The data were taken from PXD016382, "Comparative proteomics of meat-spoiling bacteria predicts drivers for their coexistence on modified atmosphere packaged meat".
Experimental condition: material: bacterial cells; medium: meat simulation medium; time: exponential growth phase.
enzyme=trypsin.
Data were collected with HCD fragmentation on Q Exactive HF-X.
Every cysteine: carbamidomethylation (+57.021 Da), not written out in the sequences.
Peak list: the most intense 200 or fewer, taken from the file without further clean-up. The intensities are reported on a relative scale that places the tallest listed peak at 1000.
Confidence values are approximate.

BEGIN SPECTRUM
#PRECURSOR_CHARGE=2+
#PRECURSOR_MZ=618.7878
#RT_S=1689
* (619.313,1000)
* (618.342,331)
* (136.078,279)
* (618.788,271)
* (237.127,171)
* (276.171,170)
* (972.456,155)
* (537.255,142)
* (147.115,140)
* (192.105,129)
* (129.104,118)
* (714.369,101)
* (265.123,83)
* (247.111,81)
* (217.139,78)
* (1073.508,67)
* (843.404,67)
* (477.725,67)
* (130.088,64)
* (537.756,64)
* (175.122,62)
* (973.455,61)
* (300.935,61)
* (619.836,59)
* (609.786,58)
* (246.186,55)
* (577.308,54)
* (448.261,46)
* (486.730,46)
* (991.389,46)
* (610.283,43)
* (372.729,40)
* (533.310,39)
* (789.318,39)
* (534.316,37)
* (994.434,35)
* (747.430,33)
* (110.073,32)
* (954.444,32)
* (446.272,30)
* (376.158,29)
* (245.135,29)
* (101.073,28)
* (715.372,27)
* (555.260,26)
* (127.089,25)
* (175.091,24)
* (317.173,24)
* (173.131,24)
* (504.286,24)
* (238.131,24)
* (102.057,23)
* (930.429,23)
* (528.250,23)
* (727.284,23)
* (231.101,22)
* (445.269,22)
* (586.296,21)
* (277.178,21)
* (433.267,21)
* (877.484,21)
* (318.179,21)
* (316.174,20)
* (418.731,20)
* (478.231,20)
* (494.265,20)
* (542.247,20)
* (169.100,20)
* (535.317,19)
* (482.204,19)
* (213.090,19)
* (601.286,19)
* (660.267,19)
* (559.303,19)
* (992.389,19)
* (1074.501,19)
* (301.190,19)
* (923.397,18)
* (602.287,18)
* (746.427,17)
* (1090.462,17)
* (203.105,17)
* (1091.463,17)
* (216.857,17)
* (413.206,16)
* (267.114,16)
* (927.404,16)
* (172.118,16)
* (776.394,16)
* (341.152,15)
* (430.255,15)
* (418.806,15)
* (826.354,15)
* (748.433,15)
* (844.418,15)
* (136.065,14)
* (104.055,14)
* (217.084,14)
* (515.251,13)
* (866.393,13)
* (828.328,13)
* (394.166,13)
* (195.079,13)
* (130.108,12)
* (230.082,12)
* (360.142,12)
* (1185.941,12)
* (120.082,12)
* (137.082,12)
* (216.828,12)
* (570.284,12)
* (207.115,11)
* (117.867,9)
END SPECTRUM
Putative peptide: YTEEHEW[Oxidation]VK
Assignment confidence: 0.90
Modified residues: oxidation on W7
Formula: C56H77N13O19
Calculated monoisotopic mass: 1235.5459 Da
Error: +12.3 ppm
Cleavages seen: 8 of 8
Taxon: Brochothrix thermosphacta
Measured neutral mass: 1235.561 Da
Ions assigned: 102.057 = E immonium, 110.073 = H immonium, 129.104 = y1-H2O, 130.088 = y1-NH3, 130.108 = y1-H2O iso1, 136.078 = Y immonium, 137.082 = Y immonium iso1, 147.115 = y1, 203.105 = TE-CO internal, 213.090 = TE-H2O internal, 231.101 = TE internal, 237.127 = a2, 238.131 = a2 iso1, 246.186 = y2, 247.111 = b2-H2O, 265.123 = b2, 267.114 = EH internal, 376.158 = b3-H2O, 394.166 = b3, 413.206 = y6-H2O++, 448.261 = y3, 477.725 = y7-H2O++, 478.231 = y7-H2O++ iso1, 486.730 = y7++, 528.250 = y8-H2O++, 537.255 = y8++, 537.756 = y8++ iso1, 559.303 = y4-H2O, 577.308 = y4, 609.786 = precursor-H2O++, 610.283 = precursor-H2O++ iso1, 618.788 = precursor++, 660.267 = b5, 714.369 = y5, 715.372 = y5 iso1, 789.318 = b6, 843.404 = y6, 954.444 = y7-H2O, 972.456 = y7, 973.455 = y7 iso1, 991.389 = b7, 992.389 = b7 iso1, 1073.508 = y8, 1090.462 = b8, 1091.463 = b8 iso1